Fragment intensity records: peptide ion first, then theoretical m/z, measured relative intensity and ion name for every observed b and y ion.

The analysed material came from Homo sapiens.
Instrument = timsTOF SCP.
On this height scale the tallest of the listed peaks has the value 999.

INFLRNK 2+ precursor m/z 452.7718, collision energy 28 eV
228.134 272 b2
417.257 460 y3
530.341 267 y4
644.388 795 b5
677.409 999 y5
758.431 301 b6
791.452 726 y6

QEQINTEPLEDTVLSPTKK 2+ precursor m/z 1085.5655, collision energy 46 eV
386.167 733 b3
473.308 376 y4
499.251 733 b4
560.340 999 y5
714.342 559 b6
873.540 660 y8
1327.747 192 y12

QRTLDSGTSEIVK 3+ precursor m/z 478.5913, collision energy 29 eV
285.167 375 b2
351.182 736 b6^2
359.265 645 y3
386.215 465 b3
488.308 611 y4
499.299 950 b4
575.340 749 y5
614.326 999 b5
676.388 777 y6
701.358 416 b6
733.409 132 y7
758.379 708 b7
820.441 493 y8
859.427 312 b8
935.468 361 y9
1075.501 361 b10

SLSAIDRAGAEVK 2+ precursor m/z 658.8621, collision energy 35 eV
246.181 777 y2
359.193 412 b4
375.224 999 y3
446.261 738 y4
503.282 531 y5
730.421 159 y7
845.448 476 y8
871.463 491 b9
942.500 539 b10
958.532 531 y9
1029.569 301 y10
1071.543 626 b11
1116.601 349 y11

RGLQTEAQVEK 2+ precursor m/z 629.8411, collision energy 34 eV
375.224 999 y3
455.272 876 b4
503.282 552 y4
556.320 535 b5
685.363 412 b6
703.362 806 y6
756.400 473 b7
983.527 859 b9
1102.574 438 y10